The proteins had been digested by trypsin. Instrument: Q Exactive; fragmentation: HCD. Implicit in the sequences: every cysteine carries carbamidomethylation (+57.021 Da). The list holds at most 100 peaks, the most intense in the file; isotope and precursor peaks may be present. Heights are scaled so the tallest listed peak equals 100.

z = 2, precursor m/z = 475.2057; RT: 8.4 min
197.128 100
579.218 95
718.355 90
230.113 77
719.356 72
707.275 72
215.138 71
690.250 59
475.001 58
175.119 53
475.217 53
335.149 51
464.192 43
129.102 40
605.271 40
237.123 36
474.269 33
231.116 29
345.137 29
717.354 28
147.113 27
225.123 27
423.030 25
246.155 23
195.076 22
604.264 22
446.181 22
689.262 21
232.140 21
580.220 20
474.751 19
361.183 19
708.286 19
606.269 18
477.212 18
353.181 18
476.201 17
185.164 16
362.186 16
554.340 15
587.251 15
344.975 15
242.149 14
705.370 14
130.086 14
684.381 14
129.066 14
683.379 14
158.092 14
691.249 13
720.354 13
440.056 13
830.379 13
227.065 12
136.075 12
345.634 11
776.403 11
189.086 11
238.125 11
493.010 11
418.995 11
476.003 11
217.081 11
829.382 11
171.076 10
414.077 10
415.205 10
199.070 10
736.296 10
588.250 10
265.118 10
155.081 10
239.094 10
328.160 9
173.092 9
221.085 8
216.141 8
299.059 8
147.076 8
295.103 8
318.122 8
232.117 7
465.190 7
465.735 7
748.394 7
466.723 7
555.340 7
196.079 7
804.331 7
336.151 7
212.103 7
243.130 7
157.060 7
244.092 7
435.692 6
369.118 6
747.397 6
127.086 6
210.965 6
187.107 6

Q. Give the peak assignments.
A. y1 (175.119), y2 (335.149), y3 (464.192), y4 (579.218), y5 (707.275), b2 (243.130), y1-17 (158.092), y2-17 (318.122), y3-18 (446.181), y5-18 (689.262), y5-17 (690.250), y5-18(2+) (345.137), b2-18 (225.123), b3-18 (353.181), a2 (215.138), a2 isotope (216.141), y2 isotope (336.151), y4 isotope (580.220), y5-17 isotope (691.249)

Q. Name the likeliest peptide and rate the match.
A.
* ELQDECR, probability 99%

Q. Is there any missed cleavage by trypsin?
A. Zero.

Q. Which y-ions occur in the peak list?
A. y1, y2, y3, y4 and y5.

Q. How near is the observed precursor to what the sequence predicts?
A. m/z (calc) = 475.2058; error = -0.3 ppm.